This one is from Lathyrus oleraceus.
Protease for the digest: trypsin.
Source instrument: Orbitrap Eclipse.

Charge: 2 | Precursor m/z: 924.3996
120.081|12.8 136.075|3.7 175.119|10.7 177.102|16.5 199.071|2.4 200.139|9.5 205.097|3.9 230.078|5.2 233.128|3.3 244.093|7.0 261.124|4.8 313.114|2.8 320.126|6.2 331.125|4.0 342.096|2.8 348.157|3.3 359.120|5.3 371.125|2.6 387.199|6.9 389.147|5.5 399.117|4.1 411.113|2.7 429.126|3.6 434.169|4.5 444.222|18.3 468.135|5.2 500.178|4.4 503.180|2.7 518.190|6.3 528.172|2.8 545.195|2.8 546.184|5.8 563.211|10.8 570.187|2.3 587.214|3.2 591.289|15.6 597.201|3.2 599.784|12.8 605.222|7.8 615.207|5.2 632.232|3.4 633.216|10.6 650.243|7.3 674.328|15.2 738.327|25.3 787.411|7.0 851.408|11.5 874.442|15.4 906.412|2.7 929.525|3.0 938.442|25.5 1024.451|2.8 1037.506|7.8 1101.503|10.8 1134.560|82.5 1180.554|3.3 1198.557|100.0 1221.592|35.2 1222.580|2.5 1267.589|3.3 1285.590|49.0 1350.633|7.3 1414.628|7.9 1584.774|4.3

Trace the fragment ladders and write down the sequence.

The neutral mass of the precursor (m/z 924.3996, 2+) is 1846.785 Da.

y series, reading in from the C-terminus, initial value water plus a proton (19.018):
y1 175.119: +156.101 = R
y3 387.199: +212.080 = a gap (could be D + P, in either order)
y4 444.222: +57.023 = G
y5 591.289: +147.067 = F
y6 738.327: +147.038 = M(+15.99)
y7 851.408: +113.081 = L/I
y8 938.442: +87.034 = S
y9 1101.503: +163.061 = Y
y10 1198.557: +97.054 = P
y11 1285.590: +87.033 = S
y12 1414.628: +129.038 = E
The whole peptide (MH+) lies 433.16 above the last y ion, matching a gap, left open

From the N-terminus, the b series, with one proton (1.007) as its origin:
b2 205.097: +204.090 = a gap (could be F + G, in either order)
b3 320.126: +115.029 = D
b4 434.169: +114.043 = N
b5 563.211: +129.042 = E
b6 650.243: +87.032 = S

The steps fix <gap 204.090>DNESPYSLM(ox)FG<gap 212.080>R, where a mass stands for residues that they leave open. Read L as L or I.

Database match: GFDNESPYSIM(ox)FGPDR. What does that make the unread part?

204.090: GF, 204.090 by calculation
212.080: PD, 212.080 by calculation
Peptide mass: 1846.783 Da (calculated).

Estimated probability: 99%
Peak annotations:
mz,ion
1198.557,y10
1134.560,y10-CH4SO
1285.590,y11
1221.592,y11-CH4SO
938.442,y8
738.327,y6
444.222,y4
177.102,a2
591.289,y5
874.442,y8-CH4SO
674.328,y6-CH4SO
120.081,F immonium
599.784,y10(2+)
851.408,y7
1101.503,y9
563.211,b5
175.119,y1
633.216,b6-NH3
1414.628,y12
1037.506,y9-CH4SO
650.243,b6
1350.633,y12-CH4SO
787.411,y7-CH4SO
244.093,int. NE
387.199,y3
320.126,b3
546.184,b5-NH3
359.120,int. DNE
230.078,int. DN
261.124,int. PY
434.169,b4
331.125,int. NES
205.097,b2
136.075,Y immonium
632.232,b6-H2O
348.157,int. SPY
1180.554,y10-H2O
233.128,int. PY-CO
1267.589,y11-H2O
313.114,int. NES-H2O
545.195,b5-H2O